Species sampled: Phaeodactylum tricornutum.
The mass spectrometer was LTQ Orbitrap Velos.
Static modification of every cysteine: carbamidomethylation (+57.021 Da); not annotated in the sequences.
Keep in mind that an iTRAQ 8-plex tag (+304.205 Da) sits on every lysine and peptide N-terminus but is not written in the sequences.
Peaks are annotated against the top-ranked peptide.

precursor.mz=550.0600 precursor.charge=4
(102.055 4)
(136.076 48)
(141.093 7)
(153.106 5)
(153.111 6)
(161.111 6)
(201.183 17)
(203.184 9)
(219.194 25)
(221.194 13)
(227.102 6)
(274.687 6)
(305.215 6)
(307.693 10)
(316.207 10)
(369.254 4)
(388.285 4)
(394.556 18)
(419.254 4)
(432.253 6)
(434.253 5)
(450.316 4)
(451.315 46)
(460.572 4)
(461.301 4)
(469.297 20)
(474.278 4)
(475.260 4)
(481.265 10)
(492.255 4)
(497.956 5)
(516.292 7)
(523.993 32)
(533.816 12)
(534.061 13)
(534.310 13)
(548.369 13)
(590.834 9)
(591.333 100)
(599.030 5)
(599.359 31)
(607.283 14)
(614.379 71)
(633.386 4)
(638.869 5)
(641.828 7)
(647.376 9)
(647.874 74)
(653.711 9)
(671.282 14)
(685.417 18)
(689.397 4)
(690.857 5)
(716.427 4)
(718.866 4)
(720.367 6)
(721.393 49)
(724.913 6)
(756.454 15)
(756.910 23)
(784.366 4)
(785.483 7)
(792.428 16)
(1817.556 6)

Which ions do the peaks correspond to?
y1+ (451.32); y2+ (614.38); y2++ (307.69); y3+ (685.42); y4+ (756.45); b1+ (434.25); b3++ (469.30); b4++ (533.82); b5++ (591.33); b6++ (647.87); b7++ (721.39); b8++ (756.91); b9++ (792.43); b6-H2O++ (638.87); precursor-CH4SO++++ (534.06); internal AKE (633.39); Imm-E (102.06); Imm-Y (136.08); whole tag (305.22); precursor-CH4SO++++ isotope (534.31)

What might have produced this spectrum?
- EAKEDLM[Oxidation]AAYK (prob. 99%)

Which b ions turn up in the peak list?
b1, b3, b4, b5, b6, b7, b8 and b9.